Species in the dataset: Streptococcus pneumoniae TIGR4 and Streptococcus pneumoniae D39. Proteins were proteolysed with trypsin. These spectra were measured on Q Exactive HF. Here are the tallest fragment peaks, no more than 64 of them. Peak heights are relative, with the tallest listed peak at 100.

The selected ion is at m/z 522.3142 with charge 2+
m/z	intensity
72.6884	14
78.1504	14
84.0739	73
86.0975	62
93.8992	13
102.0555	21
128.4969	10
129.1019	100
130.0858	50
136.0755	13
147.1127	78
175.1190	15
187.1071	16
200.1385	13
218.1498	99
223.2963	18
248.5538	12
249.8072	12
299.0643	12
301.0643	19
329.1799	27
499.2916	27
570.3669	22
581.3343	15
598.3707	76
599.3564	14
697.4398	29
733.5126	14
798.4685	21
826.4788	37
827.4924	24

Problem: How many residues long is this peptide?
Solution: 10 amino acid residues.

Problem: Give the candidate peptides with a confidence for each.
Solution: RGTIAVVEAK
Posterior probability: 0.99

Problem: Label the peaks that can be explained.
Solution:
| m/z | ion |
|---|---|
| 147.11 | y(1) +K |
| 218.15 | y(2) +A |
| 499.29 | b(5) |
| 598.37 | b(6) +V |
| 697.44 | b(7) +V |
| 826.48 | b(8) +E |
| 129.10 | y(1)-H2O |
| 130.09 | y(1)-NH3 |
| 200.14 | y(2)-H2O |
| 329.18 | y(3)-H2O |
| 581.33 | b(6)-NH3 |
| 86.10 | Imm-L/I |
| 102.06 | Imm-E |

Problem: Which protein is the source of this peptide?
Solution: 3-hydroxyacyl-[acyl-carrier-protein] dehydratase FabZ (fabZ, Q04M51, Streptococcus pneumoniae), residues 112 to 121.

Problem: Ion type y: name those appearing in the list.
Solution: y1 and y2.

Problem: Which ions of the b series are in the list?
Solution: b5, b6, b7 and b8.